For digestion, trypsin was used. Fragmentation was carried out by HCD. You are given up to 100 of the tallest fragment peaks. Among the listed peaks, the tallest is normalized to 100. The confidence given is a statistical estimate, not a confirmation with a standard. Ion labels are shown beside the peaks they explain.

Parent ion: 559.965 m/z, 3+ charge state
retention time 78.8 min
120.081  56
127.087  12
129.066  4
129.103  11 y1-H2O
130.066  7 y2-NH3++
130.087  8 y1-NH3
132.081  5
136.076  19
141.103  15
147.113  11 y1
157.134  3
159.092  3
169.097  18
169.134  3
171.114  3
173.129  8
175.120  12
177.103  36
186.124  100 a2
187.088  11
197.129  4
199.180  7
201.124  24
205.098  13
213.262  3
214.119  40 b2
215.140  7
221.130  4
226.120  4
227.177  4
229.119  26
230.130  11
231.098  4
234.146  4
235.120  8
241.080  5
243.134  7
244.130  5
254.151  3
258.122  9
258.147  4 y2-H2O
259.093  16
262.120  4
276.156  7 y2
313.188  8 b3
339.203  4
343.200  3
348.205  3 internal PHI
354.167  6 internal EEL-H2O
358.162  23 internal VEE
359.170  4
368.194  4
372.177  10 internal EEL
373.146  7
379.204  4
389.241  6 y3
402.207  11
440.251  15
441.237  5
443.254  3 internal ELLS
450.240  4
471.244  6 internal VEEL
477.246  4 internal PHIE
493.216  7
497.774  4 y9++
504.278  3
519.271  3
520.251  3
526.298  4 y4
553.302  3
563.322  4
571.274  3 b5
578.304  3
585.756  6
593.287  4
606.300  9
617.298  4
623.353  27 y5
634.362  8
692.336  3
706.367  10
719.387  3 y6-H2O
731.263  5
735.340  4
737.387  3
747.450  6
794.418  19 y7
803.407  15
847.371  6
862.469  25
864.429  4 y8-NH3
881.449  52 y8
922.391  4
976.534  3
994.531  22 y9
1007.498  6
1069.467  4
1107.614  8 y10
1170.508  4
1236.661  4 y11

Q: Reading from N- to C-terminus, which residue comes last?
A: K (lysine).

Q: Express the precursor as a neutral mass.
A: A neutral mass of 1676.873 Da follows from (m/z − 1.00728) × 3.

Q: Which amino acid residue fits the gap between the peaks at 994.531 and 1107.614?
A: Taking the difference yields 113.083, in agreement with leucine or isoleucine (L/I), residue mass 113.084.

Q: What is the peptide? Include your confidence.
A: {"NVVEELLSGNPHIEK": 0.99}